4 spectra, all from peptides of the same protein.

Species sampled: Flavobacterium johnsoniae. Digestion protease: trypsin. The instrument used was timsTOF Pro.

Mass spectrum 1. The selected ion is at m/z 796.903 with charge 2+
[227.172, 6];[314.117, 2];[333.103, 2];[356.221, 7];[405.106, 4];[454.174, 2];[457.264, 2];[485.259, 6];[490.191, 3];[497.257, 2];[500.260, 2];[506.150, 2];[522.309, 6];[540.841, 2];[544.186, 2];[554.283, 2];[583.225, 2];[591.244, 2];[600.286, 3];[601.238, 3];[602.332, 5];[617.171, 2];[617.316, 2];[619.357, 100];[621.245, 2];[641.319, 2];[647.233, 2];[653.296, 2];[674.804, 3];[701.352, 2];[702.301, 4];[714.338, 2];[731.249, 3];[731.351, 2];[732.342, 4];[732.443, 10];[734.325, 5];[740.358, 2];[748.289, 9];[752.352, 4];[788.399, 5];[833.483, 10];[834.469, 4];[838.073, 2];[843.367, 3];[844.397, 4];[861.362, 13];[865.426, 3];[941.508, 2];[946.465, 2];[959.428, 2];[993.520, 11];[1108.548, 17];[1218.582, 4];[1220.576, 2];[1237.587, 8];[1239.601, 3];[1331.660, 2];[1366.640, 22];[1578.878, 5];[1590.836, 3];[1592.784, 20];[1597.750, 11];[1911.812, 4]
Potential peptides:
* LLEEDC[Carbamidomethyl]TIPFISR | 0.99
Annotation:
- 619.357: y5
- 1366.640: y11
- 1108.548: y9
- 861.362: b7
- 993.520: y8
- 732.443: y6
- 833.483: y7
- 1237.587: y10
- 356.221: b3
- 485.259: b4
- 227.172: b2
- 522.309: y4
- 788.399: p-NH3 2+
- 602.332: y5-NH3
- 1218.582: b10
- 405.106: internal EDC[Carbamidomethyl]
- 843.367: b7-H2O
- 600.286: b5
- 674.804: y11-H2O 2+
- 497.257: y8 2+
- 1331.660: b11
- 731.351: y12-H2O 2+
- 1220.576: y10-NH3
- 457.264: a4
- 740.358: y12 2+

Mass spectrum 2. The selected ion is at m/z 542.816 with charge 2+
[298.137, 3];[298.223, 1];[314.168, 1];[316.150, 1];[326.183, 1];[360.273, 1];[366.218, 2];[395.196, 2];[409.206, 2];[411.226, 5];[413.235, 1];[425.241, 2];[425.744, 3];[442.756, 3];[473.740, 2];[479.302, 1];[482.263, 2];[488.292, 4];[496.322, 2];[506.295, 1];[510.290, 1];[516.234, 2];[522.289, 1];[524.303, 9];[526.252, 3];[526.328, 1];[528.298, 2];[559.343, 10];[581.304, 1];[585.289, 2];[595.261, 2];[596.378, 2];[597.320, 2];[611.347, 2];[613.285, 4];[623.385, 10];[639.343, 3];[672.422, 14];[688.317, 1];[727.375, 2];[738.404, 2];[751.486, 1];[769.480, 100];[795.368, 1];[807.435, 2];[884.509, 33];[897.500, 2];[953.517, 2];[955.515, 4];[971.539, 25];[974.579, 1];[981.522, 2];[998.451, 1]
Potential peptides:
* LSDPLAELVK | 0.99
Annotation:
- 769.480: y7
- 884.509: y8
- 971.539: y9
- 672.422: y6
- 559.343: y5
- 524.303: internal PLAEL
- 411.226: internal PLAE
- 298.137: b3-H2O
- 442.756: y8 2+
- 597.320: b6
- 395.196: b4-H2O
- 953.517: y9-H2O
- 413.235: internal AELV
- 316.150: b3
- 314.168: internal LAE

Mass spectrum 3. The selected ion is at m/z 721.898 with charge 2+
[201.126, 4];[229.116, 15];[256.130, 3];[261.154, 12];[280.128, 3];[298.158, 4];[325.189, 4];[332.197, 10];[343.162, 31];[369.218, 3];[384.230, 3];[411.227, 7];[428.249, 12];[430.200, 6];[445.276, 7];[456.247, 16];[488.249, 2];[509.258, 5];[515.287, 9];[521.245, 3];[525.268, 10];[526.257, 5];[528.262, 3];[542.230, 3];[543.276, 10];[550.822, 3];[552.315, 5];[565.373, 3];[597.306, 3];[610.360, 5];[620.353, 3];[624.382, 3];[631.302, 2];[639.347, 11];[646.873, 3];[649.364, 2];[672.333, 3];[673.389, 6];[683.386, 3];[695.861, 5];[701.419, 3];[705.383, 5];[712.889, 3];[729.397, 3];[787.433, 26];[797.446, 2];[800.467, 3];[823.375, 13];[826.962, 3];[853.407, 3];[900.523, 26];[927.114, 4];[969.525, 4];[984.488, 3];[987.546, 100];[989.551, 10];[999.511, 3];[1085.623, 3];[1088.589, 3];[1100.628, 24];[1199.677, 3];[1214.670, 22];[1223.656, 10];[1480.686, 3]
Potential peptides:
* DLNISLNDLIANK | 0.99
Annotation:
- 987.546: y9
- 343.162: b3
- 787.433: y7
- 900.523: y8
- 1100.628: y10
- 1214.670: y11
- 456.247: b4
- 229.116: b2
- 261.154: y2
- 428.249: y4-NH3
- 639.347: b6-NH3
- 525.268: b5-H2O
- 332.197: y3
- 543.276: b5
- 445.276: y4
- 673.389: y6
- 526.257: b5-NH3
- 201.126: a2
- 969.525: y9-H2O
- 712.889: p-H2O 2+
- 550.822: y10 2+

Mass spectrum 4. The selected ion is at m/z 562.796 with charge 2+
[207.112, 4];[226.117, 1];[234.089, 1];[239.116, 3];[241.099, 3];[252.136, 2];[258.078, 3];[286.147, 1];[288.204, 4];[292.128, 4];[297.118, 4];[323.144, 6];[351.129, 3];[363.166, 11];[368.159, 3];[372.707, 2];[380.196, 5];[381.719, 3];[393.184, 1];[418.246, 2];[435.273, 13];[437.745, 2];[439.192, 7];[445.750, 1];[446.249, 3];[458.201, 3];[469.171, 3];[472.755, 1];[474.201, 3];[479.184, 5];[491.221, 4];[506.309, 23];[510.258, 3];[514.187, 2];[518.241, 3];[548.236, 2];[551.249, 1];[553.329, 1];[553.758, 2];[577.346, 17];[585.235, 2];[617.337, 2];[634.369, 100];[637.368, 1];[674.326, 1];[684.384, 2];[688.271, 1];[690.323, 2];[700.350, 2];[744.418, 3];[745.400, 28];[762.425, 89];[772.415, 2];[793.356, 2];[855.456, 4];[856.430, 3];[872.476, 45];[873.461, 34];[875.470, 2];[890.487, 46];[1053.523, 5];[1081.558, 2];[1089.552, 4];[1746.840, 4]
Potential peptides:
* AYQQGAAFIR | 0.99
Annotation:
- 634.369: y6
- 762.425: y7
- 890.487: y8
- 873.461: y8-NH3
- 745.400: y7-NH3
- 506.309: y4
- 577.346: y5
- 435.273: y3
- 363.166: b3
- 491.221: b4
- 292.128: internal YQ
- 207.112: a2
- 288.204: y2
- 474.201: b4-NH3
- 381.719: y7 2+
- 690.323: b7
- 418.246: y3-NH3
- 617.337: y6-NH3
- 445.750: y8 2+

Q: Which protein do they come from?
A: S1 motif domain-containing protein (SAMN05444388_101924, A0A1M5HMM2).

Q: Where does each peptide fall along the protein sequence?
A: LLEEDCTIPFISR (24-36), LSDPLAELVK (436-445), AYQQGAAFIR (532-541), DLNISLNDLIANK (568-580).

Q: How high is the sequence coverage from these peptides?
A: 7% of the protein: 46 of 707 residues.